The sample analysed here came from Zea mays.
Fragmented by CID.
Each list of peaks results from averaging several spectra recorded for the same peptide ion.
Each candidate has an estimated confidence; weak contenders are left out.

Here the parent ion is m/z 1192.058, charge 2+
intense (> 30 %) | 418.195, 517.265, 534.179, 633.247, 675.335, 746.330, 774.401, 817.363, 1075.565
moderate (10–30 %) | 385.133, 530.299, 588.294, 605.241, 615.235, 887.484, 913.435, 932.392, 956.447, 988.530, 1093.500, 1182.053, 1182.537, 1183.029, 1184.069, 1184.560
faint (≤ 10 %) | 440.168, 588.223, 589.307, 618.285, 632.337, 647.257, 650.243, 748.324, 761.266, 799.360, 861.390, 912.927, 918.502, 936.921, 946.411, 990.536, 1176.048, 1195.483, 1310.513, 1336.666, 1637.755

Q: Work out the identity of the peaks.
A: 418.195 is y4, 517.265 is y5, 588.294 is y6, 675.335 is y7, 774.401 is y8, 887.484 is y9, 988.530 is y10, 1075.565 is y11, 1336.666 is y13, 1637.755 is y16, 534.179 is b5, 633.247 is b6, 746.330 is b7, 817.363 is b8, 932.392 is b9, 385.133 is b4-H2O, 615.235 is b6-H2O, 799.360 is b8-H2O, 1183.029 is precursor-H2O++, 589.307 is y6 isotope

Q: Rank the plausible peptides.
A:
* EASDMVLADDNFSTIVSAVGEGR | 99%